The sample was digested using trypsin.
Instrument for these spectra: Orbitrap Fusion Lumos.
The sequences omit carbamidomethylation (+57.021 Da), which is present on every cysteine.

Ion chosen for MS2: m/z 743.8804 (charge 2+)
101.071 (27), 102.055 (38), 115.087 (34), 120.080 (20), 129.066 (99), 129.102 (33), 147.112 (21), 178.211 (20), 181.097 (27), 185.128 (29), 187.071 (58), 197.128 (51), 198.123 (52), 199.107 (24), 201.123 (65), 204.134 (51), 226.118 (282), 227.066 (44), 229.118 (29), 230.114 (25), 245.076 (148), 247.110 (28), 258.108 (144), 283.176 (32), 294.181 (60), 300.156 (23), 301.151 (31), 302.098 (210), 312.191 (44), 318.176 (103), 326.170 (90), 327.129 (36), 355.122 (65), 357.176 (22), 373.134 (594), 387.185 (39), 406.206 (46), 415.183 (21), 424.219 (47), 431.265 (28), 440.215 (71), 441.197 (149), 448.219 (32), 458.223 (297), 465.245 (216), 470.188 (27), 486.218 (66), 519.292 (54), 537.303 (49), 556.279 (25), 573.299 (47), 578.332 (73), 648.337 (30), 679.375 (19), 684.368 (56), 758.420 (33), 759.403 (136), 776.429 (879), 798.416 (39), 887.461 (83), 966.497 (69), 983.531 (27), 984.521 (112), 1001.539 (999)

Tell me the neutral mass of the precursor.
The expression (m/z − 1.00728) × 2 evaluates to 1485.746 Da.

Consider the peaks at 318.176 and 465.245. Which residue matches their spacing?
A residue mass of 147.068, that of phenylalanine (F), matches the observed gap of 147.069.

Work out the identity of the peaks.
147.11 y1; 204.13 y2; 318.18 y3; 465.25 y4; 578.33 y5; 679.38 y6; 776.43 y7; 1001.54 y9; 129.07 b2; 258.11 b3; 373.13 b4; 486.22 b5; 129.10 y1-H2O; 301.15 y3-NH3; 448.22 y4-NH3; 758.42 y7-H2O; 759.40 y7-NH3; 887.46 y8-NH3; 983.53 y9-H2O; 984.52 y9-NH3; 355.12 b4-H2O; 101.07 a2; 230.11 a3; 458.22 a5; 181.10 int. PT-H2O; 187.07 int. GE; 198.12 int. PQ-CO; 199.11 int. PT; 201.12 int. DI-CO; 226.12 int. PQ; 227.07 int. ED-H2O; 229.12 int. DI; 245.08 int. ED; 294.18 int. PTI-H2O; 302.10 int. GED; 312.19 int. PTI; 326.17 int. DIP; 415.18 int. GEDI; 424.22 int. PQPT; 537.30 int. PQPTI; 573.30 int. PTIFN; 684.37 int. PQPTIF; 102.06 imm. E; 120.08 imm. F

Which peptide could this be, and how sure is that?
AGEDIPQPTIFNGK (99%)

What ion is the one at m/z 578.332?
Peak at m/z 578.332, assigned y5: the last 5 residues (IFNGK), charge 1+.

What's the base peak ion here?
m/z 1001.539 is assigned as y9, that is, the last 9 residues (PQPTIFNGK), charge 1+.

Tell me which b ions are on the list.
b2, b3, b4 and b5.